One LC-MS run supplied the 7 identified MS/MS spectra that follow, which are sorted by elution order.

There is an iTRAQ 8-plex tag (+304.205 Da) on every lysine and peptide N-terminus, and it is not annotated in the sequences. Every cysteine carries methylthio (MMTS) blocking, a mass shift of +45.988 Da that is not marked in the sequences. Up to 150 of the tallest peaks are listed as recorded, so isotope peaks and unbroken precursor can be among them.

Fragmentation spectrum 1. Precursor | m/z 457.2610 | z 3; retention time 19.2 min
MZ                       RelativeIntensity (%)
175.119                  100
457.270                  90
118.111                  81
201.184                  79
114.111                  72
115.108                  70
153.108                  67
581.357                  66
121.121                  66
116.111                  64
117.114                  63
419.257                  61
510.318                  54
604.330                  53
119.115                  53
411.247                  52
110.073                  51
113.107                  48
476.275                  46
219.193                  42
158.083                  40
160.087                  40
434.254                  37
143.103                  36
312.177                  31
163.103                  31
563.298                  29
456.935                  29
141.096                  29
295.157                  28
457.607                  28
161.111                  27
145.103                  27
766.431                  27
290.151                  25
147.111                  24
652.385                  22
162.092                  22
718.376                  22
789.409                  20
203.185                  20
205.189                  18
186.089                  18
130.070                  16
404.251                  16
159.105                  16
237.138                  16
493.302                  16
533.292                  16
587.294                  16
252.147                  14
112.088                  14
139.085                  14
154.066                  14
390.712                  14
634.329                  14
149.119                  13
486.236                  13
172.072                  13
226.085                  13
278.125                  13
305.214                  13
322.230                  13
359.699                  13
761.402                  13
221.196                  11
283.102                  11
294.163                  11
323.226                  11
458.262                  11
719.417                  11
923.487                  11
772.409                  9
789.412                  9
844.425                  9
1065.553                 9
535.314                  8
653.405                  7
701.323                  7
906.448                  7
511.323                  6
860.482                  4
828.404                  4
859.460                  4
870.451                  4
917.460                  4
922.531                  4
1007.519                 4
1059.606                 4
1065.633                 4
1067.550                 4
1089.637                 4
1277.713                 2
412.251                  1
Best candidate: NGQNAAVVHR
Confidence in the match: high, 90%
Modified residues: only the fixed ones
Measured neutral mass: 1368.761 Da
Fragment ions:
mz,ion
175.119,y_1 +R
312.177,y_2 +H
411.247,y_3 +V
510.318,y_4 +V
581.357,y_5 +A
652.385,y_6 +A
766.431,y_7 +N
419.257,b_1 +N
476.275,b_2 +G
604.330,b_3 +Q
718.376,b_4 +N
789.412,b_5 +A
295.157,y_2-17
110.073,Imm-H
112.088,Imm-R-17
305.214,cleaved tag
113.107,reporter ion
114.111,reporter ion
115.108,reporter ion
116.111,reporter ion
117.114,reporter ion
118.111,reporter ion
119.115,reporter ion
121.121,reporter ion
412.251,y_3 iso1
511.323,y_4 iso1

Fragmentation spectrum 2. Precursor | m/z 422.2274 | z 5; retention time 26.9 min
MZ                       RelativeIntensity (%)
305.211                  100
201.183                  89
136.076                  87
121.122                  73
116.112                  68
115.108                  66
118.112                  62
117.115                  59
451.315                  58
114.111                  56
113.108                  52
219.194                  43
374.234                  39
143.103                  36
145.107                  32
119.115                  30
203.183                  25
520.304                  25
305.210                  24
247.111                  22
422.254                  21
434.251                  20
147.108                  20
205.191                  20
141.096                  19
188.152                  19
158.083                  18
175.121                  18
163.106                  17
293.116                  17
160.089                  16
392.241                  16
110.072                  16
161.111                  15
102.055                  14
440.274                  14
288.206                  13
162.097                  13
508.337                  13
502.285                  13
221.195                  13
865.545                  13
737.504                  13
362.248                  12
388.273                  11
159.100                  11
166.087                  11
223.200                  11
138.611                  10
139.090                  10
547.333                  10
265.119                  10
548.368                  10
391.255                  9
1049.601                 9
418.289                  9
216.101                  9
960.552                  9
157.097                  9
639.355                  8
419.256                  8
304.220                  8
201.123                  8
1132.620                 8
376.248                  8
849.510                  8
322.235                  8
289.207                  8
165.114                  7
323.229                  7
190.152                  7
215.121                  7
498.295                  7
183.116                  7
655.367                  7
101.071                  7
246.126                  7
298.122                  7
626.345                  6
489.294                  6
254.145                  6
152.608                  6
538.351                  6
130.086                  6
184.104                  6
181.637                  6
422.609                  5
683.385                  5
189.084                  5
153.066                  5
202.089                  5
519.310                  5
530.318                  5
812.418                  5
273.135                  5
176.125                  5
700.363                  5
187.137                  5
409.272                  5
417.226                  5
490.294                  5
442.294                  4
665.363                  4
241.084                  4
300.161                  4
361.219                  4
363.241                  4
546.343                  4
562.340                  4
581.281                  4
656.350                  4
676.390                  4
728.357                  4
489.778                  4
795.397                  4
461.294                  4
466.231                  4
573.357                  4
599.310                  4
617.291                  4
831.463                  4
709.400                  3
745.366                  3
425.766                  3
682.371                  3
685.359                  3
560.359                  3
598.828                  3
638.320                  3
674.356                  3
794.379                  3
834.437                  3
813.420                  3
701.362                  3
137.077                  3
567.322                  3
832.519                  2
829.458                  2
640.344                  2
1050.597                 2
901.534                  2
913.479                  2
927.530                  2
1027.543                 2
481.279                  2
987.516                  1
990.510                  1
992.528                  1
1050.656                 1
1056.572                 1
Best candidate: SQYEVM(+15.99)AEQNRK
Confidence in the match: very high, 98%
Modified residues: oxidation on M6
Measured neutral mass: 2106.101 Da
Fragment ions:
mz,ion
451.315,y_1 +K
849.510,y_4 +QNR
489.778,y_5^2 +E
1049.601,y_6 +A
598.828,y_7^2 +M(+15.99)
392.241,b_1 +S
520.304,b_2 +Q
812.418,b_4 +YE
960.552,y_5-18
481.279,y_5-17^2
639.355,y_8-18^2
502.285,b_2-18
665.363,b_3-18
655.367,a_3
101.071,Imm-Q
102.055,Imm-E
136.076,Imm-Y
305.211,cleaved tag
113.108,reporter ion
114.111,reporter ion
115.108,reporter ion
116.112,reporter ion
117.115,reporter ion
118.112,reporter ion
119.115,reporter ion
121.122,reporter ion
813.420,b_4 iso1
1050.597,y_6 iso1

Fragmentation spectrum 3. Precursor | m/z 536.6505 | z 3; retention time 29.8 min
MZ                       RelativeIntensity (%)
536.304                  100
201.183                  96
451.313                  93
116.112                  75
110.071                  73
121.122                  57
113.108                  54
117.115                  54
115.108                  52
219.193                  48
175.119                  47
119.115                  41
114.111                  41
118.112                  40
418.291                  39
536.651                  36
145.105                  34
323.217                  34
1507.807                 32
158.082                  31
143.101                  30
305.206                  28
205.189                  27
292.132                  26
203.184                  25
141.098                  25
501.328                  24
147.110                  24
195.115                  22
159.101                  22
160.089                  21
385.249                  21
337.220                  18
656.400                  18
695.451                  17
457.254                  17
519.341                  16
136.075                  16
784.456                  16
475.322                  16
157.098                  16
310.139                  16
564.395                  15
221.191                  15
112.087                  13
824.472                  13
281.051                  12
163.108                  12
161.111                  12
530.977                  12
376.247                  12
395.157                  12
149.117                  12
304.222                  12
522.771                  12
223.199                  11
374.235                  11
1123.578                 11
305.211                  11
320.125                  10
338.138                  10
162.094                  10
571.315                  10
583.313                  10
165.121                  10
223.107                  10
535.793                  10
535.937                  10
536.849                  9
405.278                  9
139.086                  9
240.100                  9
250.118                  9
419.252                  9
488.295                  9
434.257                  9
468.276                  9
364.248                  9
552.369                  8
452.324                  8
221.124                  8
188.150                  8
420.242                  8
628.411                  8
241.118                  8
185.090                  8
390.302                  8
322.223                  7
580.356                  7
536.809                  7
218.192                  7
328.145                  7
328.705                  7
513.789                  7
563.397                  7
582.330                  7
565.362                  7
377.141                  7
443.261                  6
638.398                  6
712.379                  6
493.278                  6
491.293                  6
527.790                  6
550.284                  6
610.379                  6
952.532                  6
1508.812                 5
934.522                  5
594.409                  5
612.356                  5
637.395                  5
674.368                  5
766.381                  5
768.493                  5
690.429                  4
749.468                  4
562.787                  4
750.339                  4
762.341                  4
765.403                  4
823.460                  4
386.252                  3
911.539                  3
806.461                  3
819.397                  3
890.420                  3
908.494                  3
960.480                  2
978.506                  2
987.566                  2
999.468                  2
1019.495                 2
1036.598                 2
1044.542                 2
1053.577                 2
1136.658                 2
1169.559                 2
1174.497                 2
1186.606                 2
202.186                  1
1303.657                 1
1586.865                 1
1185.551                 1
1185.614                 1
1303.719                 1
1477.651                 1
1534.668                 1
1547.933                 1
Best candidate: ITHQEMIK
Confidence in the match: very high, 99%
Modified residues: only the fixed ones
Measured neutral mass: 1606.930 Da
Fragment ions:
mz,ion
451.313,y_1 +K
564.395,y_2 +I
695.451,y_3 +M
824.472,y_4 +E
952.532,y_5 +Q
418.291,b_1 +I
519.341,b_2 +T
656.400,b_3 +H
328.705,b_3^2
784.456,b_4 +Q
457.254,b_5^2 +E
1044.542,b_6 +M
522.771,b_6^2
806.461,y_4-18
934.522,y_5-18
501.328,b_2-18
638.398,b_3-18
390.302,a_1
628.411,a_3
530.977,prec-17^3
110.071,Imm-H
305.211,cleaved tag
113.108,reporter ion
114.111,reporter ion
115.108,reporter ion
116.112,reporter ion
117.115,reporter ion
118.112,reporter ion
119.115,reporter ion
121.122,reporter ion

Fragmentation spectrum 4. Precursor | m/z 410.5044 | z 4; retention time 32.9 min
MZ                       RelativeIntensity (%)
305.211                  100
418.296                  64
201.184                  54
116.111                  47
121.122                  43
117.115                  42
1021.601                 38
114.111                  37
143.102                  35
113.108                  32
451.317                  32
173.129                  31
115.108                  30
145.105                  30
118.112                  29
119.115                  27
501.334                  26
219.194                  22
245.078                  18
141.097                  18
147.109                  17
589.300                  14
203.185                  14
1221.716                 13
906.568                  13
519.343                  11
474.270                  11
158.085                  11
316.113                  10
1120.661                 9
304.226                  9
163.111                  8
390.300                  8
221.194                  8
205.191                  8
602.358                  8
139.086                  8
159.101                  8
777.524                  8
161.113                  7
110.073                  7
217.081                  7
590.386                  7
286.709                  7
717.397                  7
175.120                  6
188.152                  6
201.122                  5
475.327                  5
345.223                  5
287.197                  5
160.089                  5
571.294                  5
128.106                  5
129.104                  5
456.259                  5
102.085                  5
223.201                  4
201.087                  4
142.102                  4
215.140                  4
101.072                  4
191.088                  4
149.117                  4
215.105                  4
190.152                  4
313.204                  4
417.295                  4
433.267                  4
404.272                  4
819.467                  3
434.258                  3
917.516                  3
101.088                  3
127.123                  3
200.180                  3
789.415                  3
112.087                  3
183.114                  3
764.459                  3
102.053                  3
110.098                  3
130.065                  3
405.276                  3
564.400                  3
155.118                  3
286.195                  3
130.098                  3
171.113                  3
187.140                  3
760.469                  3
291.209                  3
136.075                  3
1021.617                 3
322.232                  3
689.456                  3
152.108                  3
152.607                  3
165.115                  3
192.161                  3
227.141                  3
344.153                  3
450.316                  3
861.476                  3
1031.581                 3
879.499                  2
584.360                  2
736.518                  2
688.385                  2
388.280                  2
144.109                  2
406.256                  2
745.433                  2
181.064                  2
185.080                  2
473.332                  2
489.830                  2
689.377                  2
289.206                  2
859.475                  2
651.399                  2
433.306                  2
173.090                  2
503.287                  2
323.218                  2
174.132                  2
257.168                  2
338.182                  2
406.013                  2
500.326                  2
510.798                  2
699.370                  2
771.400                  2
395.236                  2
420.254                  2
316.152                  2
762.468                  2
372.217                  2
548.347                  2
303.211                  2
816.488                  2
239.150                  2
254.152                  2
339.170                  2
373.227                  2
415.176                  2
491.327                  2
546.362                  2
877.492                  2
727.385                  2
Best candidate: LTVDEAVRK
Confidence in the match: very high, 99%
Modified residues: only the fixed ones
Measured neutral mass: 1637.988 Da
Fragment ions:
mz,ion
451.317,y_1 +K
777.524,y_4 +AVR
906.568,y_5 +E
1021.601,y_6 +D
1120.661,y_7 +V
1221.716,y_8 +T
418.296,b_1 +L
519.343,b_2 +T
433.306,y_1-18
590.386,y_2-17
689.456,y_3-17
602.358,y_8-18^2
501.334,b_2-18
390.300,a_1
316.113,internal-DEA
316.152,internal-TVD
456.259,internal-EAVR
102.053,Imm-E
112.087,Imm-R-17
305.211,cleaved tag
113.108,reporter ion
114.111,reporter ion
115.108,reporter ion
116.111,reporter ion
117.115,reporter ion
118.112,reporter ion
119.115,reporter ion
121.122,reporter ion

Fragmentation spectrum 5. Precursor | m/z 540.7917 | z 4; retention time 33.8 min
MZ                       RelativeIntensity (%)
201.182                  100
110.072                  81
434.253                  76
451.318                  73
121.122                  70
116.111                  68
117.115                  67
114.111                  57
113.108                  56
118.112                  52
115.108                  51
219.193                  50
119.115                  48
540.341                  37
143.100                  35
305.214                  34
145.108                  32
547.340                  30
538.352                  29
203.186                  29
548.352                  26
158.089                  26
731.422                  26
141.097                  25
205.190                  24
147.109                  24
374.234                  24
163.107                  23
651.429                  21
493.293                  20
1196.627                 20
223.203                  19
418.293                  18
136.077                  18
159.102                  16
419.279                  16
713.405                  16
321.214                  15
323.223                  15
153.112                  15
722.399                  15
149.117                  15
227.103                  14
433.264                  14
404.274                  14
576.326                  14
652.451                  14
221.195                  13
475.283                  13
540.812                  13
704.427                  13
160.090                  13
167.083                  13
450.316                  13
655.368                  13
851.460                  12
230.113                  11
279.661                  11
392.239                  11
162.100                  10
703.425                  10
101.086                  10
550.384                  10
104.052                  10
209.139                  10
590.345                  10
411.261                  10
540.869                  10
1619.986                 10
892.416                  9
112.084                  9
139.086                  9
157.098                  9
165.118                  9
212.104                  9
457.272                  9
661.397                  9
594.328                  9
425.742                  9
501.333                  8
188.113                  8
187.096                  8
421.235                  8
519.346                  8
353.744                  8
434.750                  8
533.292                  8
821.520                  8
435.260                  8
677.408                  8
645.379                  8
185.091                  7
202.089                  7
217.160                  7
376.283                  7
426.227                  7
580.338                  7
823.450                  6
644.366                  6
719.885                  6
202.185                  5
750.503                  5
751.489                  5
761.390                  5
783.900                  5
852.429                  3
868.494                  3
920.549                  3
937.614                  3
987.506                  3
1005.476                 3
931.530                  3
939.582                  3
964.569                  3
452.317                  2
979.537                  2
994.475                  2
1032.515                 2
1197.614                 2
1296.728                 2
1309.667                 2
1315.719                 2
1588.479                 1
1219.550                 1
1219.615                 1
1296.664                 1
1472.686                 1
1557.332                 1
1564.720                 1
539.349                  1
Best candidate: STTQELMEDDRVK
Confidence in the match: very high, 99%
Modified residues: only the fixed ones
Measured neutral mass: 2159.138 Da
Fragment ions:
mz,ion
451.318,y_1 +K
550.384,y_2 +V
353.744,y_3^2 +R
821.520,y_4 +D
411.261,y_4^2
533.292,y_6^2 +ED
1196.627,y_7 +M
655.368,y_8^2 +L
719.885,y_9^2 +E
783.900,y_10^2 +Q
392.239,b_1 +S
493.293,b_2 +T
722.399,b_4 +TQ
475.283,b_2-18
576.326,b_3-18
104.052,Imm-M
305.214,cleaved tag
113.108,reporter ion
114.111,reporter ion
115.108,reporter ion
116.111,reporter ion
117.115,reporter ion
118.112,reporter ion
119.115,reporter ion
121.122,reporter ion
452.317,y_1 iso1

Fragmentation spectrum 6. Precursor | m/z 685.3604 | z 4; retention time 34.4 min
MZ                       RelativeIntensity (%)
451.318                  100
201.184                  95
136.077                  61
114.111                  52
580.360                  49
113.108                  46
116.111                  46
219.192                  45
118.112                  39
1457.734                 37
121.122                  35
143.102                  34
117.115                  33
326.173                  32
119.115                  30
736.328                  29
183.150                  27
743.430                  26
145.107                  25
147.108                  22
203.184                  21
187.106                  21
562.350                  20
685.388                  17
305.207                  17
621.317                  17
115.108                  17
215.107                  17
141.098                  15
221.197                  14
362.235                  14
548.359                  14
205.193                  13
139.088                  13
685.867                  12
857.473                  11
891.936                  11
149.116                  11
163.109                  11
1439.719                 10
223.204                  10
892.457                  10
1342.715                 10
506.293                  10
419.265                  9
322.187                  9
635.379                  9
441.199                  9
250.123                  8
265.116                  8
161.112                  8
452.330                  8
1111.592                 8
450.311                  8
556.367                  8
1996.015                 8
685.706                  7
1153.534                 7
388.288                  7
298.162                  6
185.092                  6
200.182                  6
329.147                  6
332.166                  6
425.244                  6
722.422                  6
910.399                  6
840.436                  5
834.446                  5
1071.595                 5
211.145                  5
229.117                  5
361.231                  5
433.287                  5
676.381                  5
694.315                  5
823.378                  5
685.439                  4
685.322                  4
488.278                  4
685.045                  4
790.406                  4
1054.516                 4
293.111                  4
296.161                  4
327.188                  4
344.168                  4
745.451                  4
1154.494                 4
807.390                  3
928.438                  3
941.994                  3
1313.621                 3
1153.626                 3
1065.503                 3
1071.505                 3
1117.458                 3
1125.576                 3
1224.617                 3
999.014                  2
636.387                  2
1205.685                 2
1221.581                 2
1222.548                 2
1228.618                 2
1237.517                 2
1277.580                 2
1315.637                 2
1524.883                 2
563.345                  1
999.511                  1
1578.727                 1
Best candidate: GGSDDSSKDPIDVNYEK
Confidence in the match: very high, 99%
Modified residues: only the fixed ones
Measured neutral mass: 2737.412 Da
Fragment ions:
mz,ion
451.318,y_1 +K
580.360,y_2 +E
743.430,y_3 +Y
857.473,y_4 +N
362.235,b_1 +G
419.265,b_2 +G
506.293,b_3 +S
621.317,b_4 +D
736.328,b_5 +D
823.378,b_6 +S
910.399,b_7 +S
1342.715,b_8 +K
1457.734,b_9 +D
834.446,b_11^2 +PI
891.936,b_12^2 +D
1996.015,b_14 +VN
562.350,y_2-18
563.345,y_2-17
840.436,y_4-17
1054.516,y_6-17
488.278,b_3-18
1439.719,b_9-18
1071.505,b_15-17^2
326.173,internal-DPI
329.147,internal-DVN
425.244,internal-PIDV
441.199,internal-DPID
136.077,Imm-Y
113.108,reporter ion
114.111,reporter ion
115.108,reporter ion
116.111,reporter ion
117.115,reporter ion
118.112,reporter ion
119.115,reporter ion
121.122,reporter ion

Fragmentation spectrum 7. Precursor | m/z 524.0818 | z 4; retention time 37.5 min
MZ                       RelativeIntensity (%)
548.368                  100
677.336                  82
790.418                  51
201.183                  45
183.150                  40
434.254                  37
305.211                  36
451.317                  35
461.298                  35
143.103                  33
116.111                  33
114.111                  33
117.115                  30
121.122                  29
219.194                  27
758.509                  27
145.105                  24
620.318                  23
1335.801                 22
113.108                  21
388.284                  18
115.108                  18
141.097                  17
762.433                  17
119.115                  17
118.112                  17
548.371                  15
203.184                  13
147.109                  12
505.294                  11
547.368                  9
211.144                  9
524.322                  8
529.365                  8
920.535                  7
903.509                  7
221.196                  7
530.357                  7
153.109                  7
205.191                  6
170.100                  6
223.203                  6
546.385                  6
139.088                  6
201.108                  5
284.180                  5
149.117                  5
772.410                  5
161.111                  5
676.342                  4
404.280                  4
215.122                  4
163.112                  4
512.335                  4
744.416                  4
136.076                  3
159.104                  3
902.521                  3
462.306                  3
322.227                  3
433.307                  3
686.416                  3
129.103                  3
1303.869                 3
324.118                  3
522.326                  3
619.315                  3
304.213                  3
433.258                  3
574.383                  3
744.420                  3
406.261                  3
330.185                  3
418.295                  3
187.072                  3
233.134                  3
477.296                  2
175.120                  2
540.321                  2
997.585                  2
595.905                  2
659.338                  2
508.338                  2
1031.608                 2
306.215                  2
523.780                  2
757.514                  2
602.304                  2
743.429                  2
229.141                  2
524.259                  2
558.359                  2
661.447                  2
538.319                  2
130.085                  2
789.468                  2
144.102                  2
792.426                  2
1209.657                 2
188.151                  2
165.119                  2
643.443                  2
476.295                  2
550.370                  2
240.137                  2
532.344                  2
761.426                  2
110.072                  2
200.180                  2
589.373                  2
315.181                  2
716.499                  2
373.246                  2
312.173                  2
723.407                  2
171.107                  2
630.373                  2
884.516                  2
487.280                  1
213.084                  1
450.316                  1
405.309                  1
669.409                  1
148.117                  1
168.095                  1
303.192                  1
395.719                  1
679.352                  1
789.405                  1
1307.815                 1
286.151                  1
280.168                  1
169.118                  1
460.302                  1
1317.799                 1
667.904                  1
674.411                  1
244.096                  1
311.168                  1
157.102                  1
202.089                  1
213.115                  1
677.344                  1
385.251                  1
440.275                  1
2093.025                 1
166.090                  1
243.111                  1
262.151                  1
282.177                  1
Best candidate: EADGILKPLPK
Confidence in the match: very high, 99%
Modified residues: only the fixed ones
Measured neutral mass: 2092.298 Da
Fragment ions:
mz,ion
451.317,y_1 +K
548.371,y_2 +P
661.447,y_3 +L
758.509,y_4 +P
595.905,y_5^2 +K
1303.869,y_6 +L
530.357,y_9^3 +DGI
434.254,b_1 +E
505.294,b_2 +A
620.318,b_3 +D
677.336,b_4 +G
790.418,b_5 +I
903.509,b_6 +L
1335.801,b_7 +K
433.307,y_1-18
643.443,y_3-18
487.280,b_2-18
602.304,b_3-18
659.338,b_4-18
772.410,b_5-18
1317.799,b_7-18
406.261,a_1
477.296,a_2
762.433,a_5
1307.815,a_7
716.499,internal-GILK
305.211,cleaved tag
113.108,reporter ion
114.111,reporter ion
115.108,reporter ion
116.111,reporter ion
117.115,reporter ion
118.112,reporter ion
119.115,reporter ion
121.122,reporter ion
306.215,cleaved tag iso1

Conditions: The sample was prepared from Homo sapiens. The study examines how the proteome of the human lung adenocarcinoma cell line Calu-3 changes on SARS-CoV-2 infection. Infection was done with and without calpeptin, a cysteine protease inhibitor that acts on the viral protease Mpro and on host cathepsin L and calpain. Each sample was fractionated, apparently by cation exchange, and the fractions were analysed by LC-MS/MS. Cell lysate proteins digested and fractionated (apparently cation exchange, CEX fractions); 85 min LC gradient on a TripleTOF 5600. Recorded for this sample: strain: Calu-3; material: cells. The digestion used trypsin. Instrument used: TripleTOF 5600.